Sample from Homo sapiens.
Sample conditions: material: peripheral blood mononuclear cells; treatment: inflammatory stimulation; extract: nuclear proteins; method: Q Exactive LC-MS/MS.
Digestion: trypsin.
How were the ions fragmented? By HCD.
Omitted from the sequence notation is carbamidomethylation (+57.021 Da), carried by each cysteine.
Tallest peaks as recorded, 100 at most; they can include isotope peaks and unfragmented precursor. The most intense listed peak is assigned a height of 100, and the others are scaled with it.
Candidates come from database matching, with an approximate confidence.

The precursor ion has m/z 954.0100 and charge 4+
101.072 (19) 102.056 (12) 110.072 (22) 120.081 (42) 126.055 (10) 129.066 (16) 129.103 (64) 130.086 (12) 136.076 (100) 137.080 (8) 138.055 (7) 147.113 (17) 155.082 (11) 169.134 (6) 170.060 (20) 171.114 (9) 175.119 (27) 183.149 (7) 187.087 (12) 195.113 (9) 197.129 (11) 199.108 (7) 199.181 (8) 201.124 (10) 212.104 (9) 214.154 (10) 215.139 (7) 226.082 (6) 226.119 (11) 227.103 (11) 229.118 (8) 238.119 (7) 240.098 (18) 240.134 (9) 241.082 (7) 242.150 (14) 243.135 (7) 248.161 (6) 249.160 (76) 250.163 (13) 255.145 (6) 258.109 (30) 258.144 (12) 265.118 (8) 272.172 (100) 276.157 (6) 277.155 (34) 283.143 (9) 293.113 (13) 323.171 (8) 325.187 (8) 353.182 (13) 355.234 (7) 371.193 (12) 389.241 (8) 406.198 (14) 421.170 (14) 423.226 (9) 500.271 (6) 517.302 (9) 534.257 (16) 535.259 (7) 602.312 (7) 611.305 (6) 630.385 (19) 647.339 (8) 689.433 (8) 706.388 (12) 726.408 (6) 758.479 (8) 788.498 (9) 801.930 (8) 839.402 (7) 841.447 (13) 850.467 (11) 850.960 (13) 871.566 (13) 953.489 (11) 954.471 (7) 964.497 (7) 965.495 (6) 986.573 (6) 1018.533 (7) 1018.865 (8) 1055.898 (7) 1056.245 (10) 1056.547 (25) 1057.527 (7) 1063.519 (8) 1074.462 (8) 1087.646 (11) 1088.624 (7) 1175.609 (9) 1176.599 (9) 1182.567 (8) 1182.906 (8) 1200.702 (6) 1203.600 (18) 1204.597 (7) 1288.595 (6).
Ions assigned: 101.072 immonium Q | 102.056 immonium E | 110.072 immonium H | 129.103 y1-H2O | 130.086 y1-NH3 | 136.076 immonium Y | 137.080 immonium Y iso1 | 147.113 y1 | 249.160 a2 | 250.163 a2 iso1 | 258.144 y2-H2O | 276.157 y2 | 277.155 b2 | 353.182 int(EQI-H2O) | 355.234 int(QIL) | 371.193 int(EQI) | 389.241 y3 | 406.198 b3 | 421.170 int(YEQ) | 500.271 y4-NH3 | 517.302 y4 | 534.257 b4 | 535.259 b4 iso1 | 630.385 y5 | 647.339 b5 | 758.479 y6 | 871.566 y7 | 964.497 y16^2 | 1055.898 y27^3 | 1056.547 b9-H2O | 1057.527 b9-NH3 | 1087.646 y9 | 1203.600 b10 | 1204.597 b10 iso1
Top hit: LYEQILAENEKLKAQLHDTNMELTDLKLQLEK picked at isotope +1 (90%)
Molecular formula: C168H279N43O55S
Matched intensity: 46%
Bond coverage: 14 of 31
Source protein: Protein phosphatase 1 regulatory subunit 12A (PPP1R12A, O14974)
Protein positions: 935-966
Organism: Homo sapiens